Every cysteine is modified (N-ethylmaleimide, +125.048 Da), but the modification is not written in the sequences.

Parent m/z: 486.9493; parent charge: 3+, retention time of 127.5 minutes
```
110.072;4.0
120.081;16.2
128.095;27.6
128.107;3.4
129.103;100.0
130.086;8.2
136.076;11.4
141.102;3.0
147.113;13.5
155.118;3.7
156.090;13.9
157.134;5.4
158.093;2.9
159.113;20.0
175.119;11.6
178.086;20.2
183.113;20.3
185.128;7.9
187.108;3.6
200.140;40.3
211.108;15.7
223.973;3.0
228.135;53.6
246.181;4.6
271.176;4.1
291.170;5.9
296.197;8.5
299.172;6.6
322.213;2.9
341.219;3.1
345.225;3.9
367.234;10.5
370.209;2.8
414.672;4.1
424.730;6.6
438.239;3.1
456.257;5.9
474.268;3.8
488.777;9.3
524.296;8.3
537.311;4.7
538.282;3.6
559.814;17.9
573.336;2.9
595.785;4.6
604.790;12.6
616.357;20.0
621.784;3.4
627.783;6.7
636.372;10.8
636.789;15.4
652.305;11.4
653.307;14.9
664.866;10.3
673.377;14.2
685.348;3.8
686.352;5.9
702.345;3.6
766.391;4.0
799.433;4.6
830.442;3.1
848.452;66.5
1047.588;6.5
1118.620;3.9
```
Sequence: LNLAAKPDVGSFVK
Reliability: confident
Modified residues: none
Calculated monoisotopic mass: 1457.8242 Da
Share of listed intensity explained: 61%
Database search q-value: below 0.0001
Source protein: Microsomal triacylglycerol transfer protein (Mtp, Q9VIH3)
Location: 222-235
Species: Drosophila melanogaster
Precursor neutral mass: 1457.826 Da
Stretches of unproven order: P7-D8, V9-F12
Fragment assignments: 129.103 (y1-H2O) | 848.452 (y8) | 228.135 (b2) | 200.140 (a2) | 616.357 (y12++) | 559.814 (y11++) | 120.081 (imm. F) | 211.108 (b2-NH3) | 673.377 (y13++) | 147.113 (y1) | 636.372 (y6) | 664.866 (y13-NH3++) | 488.777 (y9++) | 524.296 (y10++) | 130.086 (y1-NH3) | 185.128 (internal-LA) | 299.172 (internal-NLA) | 424.730 (y8++) | 1047.588 (y10) | 157.134 (internal-LA-CO) | 246.181 (y2) | 271.176 (internal-AAK) | 1118.620 (y11) | 830.442 (y8-H2O) | 341.219 (b3) | 370.209 (internal-NLAA)

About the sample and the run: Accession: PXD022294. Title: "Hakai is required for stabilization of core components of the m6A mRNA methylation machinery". The sample material stems from Drosophila melanogaster. Sample details: strain: S2R+; material: cells; genotype: control knockdown (lacZ dsRNA). The digesting enzyme was trypsin. Mass spectrometer Q Exactive Plus, fragmentation HCD.